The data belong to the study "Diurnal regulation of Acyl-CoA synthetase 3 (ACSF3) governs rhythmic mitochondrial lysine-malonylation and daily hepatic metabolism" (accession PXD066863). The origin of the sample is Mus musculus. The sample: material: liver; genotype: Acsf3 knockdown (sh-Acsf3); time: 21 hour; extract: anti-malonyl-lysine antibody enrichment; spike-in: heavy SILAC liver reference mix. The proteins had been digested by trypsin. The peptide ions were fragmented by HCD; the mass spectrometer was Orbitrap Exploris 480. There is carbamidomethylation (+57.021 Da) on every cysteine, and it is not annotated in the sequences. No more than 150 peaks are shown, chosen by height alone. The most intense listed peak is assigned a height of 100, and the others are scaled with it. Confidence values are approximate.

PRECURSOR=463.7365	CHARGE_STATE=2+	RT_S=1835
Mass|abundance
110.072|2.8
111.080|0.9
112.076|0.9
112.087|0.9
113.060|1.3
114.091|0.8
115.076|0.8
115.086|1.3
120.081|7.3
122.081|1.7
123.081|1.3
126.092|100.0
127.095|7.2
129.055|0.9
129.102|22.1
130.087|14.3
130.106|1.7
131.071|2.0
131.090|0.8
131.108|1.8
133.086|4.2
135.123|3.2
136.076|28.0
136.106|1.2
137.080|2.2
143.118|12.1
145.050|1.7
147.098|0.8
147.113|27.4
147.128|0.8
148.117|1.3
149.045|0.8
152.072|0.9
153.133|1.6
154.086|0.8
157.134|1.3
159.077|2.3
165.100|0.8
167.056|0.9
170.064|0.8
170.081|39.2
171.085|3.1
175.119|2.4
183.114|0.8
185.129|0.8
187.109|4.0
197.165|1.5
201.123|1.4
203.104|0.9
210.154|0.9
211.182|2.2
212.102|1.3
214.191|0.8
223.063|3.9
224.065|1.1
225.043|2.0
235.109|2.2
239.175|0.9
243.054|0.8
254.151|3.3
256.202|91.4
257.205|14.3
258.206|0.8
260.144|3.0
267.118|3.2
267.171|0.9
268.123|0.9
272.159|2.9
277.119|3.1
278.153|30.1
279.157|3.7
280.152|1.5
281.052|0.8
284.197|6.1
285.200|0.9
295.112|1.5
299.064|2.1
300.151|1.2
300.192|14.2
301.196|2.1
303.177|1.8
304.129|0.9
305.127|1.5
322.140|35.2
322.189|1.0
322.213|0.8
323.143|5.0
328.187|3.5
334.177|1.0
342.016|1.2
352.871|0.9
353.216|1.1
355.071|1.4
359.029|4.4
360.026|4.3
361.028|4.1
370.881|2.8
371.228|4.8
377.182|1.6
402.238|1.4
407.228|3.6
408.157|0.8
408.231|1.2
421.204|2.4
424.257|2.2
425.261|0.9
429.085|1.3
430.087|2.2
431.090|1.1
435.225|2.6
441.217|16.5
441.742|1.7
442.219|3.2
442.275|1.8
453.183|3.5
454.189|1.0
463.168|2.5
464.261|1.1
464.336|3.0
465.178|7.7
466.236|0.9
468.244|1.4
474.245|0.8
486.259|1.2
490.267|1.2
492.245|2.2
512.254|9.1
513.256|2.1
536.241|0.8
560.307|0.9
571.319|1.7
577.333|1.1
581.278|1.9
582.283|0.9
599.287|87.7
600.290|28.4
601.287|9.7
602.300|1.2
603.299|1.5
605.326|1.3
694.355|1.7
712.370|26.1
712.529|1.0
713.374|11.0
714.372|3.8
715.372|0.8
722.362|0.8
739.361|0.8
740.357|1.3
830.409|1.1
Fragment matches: 147.113 [y1 +K] | 278.153 [y2 +M] | 441.217 [y3 +Y] | 512.254 [y4 +A] | 599.287 [y5 +S] | 300.151 [y5++] | 712.370 [y6 +I] | 328.187 [b2 +K(+86.00)I] | 486.259 [b4 +SA] | 129.102 [y1-H2O] | 130.087 [y1-NH3] | 260.144 [y2-H2O] | 581.278 [y5-H2O] | 694.355 [y6-H2O] | 468.244 [b4-H2O] | 187.109 [a1] | 300.192 [a2] | 254.151 [internal ISA-H2O] | 272.159 [internal ISA] | 304.129 [internal SAY-H2O] | 322.140 [internal SAY] | 435.225 [internal ISAY] | 453.183 [internal SAYM] | 136.076 [Imm-Y] | 130.106 [y1-H2O isotope] | 131.090 [y1-NH3 isotope] | 137.080 [Imm-Y isotope] | 148.117 [y1 isotope] | 279.157 [y2 isotope] | 301.196 [a2 isotope] | 323.143 [internal SAY isotope] | 442.219 [y3 isotope] | 454.189 [internal SAYM isotope] | 513.256 [y4 isotope] | 582.283 [y5-H2O isotope] | 600.290 [y5 isotope] | 713.374 [y6 isotope] | 714.372 [y6 2nd isotope] | 715.372 [y6 3rd isotope]
Candidate sequences:
1. K(+86.00)ISAYMK | 0.99
Modifications: malonylation on K1
Elemental formula: C41H67N9O13S
Calculated mass: 925.4579 Da
Error: +0.6 ppm
Explained intensity: 47%
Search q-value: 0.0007
Measured neutral mass: 925.458 Da